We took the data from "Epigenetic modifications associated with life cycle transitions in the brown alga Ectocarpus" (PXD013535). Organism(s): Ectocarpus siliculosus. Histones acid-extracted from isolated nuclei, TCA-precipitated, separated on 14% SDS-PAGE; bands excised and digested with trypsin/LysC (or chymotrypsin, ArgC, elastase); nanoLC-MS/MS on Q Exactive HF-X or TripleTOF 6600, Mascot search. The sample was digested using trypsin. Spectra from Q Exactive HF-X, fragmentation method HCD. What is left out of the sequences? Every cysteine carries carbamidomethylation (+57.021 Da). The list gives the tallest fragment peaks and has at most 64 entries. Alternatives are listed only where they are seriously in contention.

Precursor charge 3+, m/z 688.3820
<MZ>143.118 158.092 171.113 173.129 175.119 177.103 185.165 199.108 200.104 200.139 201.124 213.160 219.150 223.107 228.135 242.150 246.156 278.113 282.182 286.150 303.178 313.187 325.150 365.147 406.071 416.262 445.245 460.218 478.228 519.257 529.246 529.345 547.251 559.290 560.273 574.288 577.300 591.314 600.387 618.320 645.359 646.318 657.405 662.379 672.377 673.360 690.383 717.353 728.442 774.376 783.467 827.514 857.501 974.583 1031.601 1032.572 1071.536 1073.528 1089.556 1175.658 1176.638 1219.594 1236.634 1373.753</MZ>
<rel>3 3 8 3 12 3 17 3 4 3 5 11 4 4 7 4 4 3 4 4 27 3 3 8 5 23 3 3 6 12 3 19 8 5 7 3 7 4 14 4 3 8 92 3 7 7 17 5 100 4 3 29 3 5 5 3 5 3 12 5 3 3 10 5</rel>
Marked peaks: 175.12 (y1 +R), 246.16 (y2 +A), 303.18 (y3 +G), 416.26 (y4 +L), 529.35 (y5 +L), 600.39 (y6 +A), 657.41 (y7 +G), 728.44 (y8 +A), 827.51 (y9 +V), 974.58 (y10 +F), 1031.60 (y11 +G), 1175.66 (y13 +GS), 1373.75 (y15 +PT), 213.16 (b2 +VL), 577.30 (b5 +SYN), 690.38 (b6 +L), 1089.56 (b11), 1236.63 (b12 +F), 158.09 (y1-NH3), 286.15 (y3-NH3), 282.18 (b3-H2O), 445.25 (b4-H2O), 559.29 (b5-H2O), 560.27 (b5-NH3), 672.38 (b6-H2O), 673.36 (b6-NH3), 1219.59 (b12-NH3), 185.17 (a2), 143.12 (internal-VA-CO), 171.11 (internal-VA), 173.13 (internal-LS-CO), 199.11 (internal-PT), 200.10 (internal-AGA), 200.14 (internal-NL-CO), 201.12 (internal-LS), 228.14 (internal-NL), 242.15 (internal-GAL), 278.11 (internal-YN), 313.19 (internal-AGAL), 365.15 (internal-SYN), 478.23 (internal-LSYN), 547.25 (internal-PTGSGF)
Ranking:
1. VLSYNLPTGSGFVAGALLGAR: 0.99
PTMs: none
Chemical formula: C94H151N25O27
Calculated monoisotopic mass: 2062.1211 Da
Mass error: +1.5 ppm
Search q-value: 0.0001
Protein: Calmodulin (Esi_0017_0036, D7FMI4)
Precursor neutral mass: 2062.124 Da
Residues whose order the peaks leave open: V1-L2, S3-N5, P7-T8, G9-S10